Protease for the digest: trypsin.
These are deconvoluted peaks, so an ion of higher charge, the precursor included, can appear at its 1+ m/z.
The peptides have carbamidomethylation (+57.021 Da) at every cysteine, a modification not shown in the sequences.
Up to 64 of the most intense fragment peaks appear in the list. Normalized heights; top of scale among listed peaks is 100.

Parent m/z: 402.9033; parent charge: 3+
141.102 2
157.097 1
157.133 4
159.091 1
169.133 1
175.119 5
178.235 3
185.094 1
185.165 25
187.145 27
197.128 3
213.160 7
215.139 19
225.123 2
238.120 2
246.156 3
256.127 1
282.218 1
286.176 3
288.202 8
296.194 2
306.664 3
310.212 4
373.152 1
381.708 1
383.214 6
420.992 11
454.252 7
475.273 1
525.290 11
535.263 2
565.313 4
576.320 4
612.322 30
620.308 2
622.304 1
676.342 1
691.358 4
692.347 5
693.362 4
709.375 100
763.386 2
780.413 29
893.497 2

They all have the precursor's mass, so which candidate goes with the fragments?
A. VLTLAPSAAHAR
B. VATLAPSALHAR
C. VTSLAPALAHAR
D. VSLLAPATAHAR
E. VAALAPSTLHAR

Answer: A

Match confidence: firm, 99%
Peak assignments: 157.10 is internal PS-28; 175.12 is y1; 185.09 is internal PS; 185.17 is a2; 187.15 is internal LT-28; 197.13 is internal LT-18; 213.16 is b2; 215.14 is internal LT; 238.12 is internal APS-18; 246.16 is y2; 256.13 is internal APS; 286.18 is internal TLA; 296.19 is b3-18; 306.66 is y6^2; 381.71 is y8-18^2; 383.21 is y3; 454.25 is y4; 525.29 is y5; 535.26 is internal PSAAHA; 612.32 is y6; 691.36 is y7-18; 692.35 is y7-17; 709.38 is y7; 763.39 is y8-17; 780.41 is y8; 893.50 is y9